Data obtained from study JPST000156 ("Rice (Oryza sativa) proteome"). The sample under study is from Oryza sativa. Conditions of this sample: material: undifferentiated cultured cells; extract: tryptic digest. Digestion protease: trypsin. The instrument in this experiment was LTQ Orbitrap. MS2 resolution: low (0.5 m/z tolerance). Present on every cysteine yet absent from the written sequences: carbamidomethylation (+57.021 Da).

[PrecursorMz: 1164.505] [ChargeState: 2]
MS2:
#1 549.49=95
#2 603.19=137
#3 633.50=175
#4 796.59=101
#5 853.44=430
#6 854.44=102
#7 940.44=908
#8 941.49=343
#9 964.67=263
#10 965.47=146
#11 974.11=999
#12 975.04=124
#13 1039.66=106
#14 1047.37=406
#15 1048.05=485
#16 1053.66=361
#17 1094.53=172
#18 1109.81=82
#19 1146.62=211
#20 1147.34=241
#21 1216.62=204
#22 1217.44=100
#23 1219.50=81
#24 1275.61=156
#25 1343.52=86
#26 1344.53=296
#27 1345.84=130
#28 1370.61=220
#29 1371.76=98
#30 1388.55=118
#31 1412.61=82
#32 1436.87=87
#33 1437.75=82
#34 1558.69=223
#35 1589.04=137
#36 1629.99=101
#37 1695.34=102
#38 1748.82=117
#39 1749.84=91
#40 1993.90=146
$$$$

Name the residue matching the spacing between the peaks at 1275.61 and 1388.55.
The gap comes to 112.94. The residue that fits is leucine or isoleucine (L/I), residue mass 113.08.

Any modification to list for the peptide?
No, nothing to report.

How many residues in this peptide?
Residues: 19.

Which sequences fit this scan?
FSFPTCEDQYLSGYNAICR
How sure: 99%

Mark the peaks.
y5 at 633.50, y6 at 796.59, y7 at 853.44, y7 isotope at 854.44, y8 at 940.44, y8 isotope at 941.49, y16²⁺ at 974.11, y17²⁺ at 1047.37, y9 at 1053.66, b9-H2O at 1094.53, y10 at 1216.62, y10 isotope at 1217.44, b10 at 1275.61, y11 at 1344.53, b11-H2O at 1370.61, b11-H2O isotope at 1371.76, b11 at 1388.55, y14 at 1748.82, y14 isotope at 1749.84, b17 at 1993.90